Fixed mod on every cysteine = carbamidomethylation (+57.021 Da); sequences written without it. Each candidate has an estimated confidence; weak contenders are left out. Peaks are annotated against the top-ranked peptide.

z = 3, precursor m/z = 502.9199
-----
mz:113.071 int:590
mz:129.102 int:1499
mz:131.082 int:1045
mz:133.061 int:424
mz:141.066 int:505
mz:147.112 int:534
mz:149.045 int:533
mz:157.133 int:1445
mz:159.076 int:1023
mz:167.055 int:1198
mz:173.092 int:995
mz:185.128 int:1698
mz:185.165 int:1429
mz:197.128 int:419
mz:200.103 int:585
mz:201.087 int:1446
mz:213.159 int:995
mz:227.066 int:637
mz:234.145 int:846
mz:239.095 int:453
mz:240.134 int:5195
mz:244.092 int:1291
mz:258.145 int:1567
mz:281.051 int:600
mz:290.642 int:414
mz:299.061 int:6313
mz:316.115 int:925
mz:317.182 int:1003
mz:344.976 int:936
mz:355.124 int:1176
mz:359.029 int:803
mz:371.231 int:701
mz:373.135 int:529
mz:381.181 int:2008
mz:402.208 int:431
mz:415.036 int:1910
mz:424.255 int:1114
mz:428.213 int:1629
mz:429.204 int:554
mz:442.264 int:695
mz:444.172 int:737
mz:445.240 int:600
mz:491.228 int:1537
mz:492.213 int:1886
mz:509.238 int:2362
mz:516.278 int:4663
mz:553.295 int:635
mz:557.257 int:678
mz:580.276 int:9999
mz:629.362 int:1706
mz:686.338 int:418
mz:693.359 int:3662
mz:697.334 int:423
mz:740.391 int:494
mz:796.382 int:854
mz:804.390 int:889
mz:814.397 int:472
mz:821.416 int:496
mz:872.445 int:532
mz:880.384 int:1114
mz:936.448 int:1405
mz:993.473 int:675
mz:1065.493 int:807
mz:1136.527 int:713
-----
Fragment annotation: 147.11 y(1); 234.15 y(2); 381.18 y(3); 509.24 y(4); 580.28 y(5); 290.64 y(5)(2+); 693.36 y(6); 821.42 y(7); 936.45 y(8); 1065.49 y(9); 1136.53 y(10); 159.08 b(2); 258.15 b(3); 371.23 b(4); 442.26 b(5); 686.34 b(7); 814.40 b(8); 129.10 y(1)-H2O; 317.18 y(3)-CH4SO; 445.24 y(4)-CH4SO; 491.23 y(4)-H2O; 492.21 y(4)-NH3; 516.28 y(5)-CH4SO; 629.36 y(6)-CH4SO; 804.39 y(7)-NH3; 402.21 y(7)-H2O(2+); 872.45 y(8)-CH4SO; 141.07 b(2)-H2O; 240.13 b(3)-H2O; 424.26 b(5)-H2O; 553.30 b(6)-H2O; 796.38 b(8)-H2O; 131.08 a(2); 157.13 int LA-CO; 173.09 int AE-CO; 185.13 int LA; 185.17 int VL-CO; 200.10 int AQ; 201.09 int AE; 213.16 int VL; 244.09 int DQ; 316.12 int AED; 355.12 int EDQ-H2O; 373.14 int EDQ; 428.21 int DQLA; 444.17 int AEDQ
Top candidate: GTVLAEDQLAQM(+15.99)SK
ID confidence: 99%
Modified residues: oxidation on M12 | Mass error: -1.1 ppm | Matched intensity: 78% | Bond coverage: 12 of 13

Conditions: Organism(s): Homo sapiens. Protein digestion was performed with trypsin. Tandem mass spectra were obtained by HCD.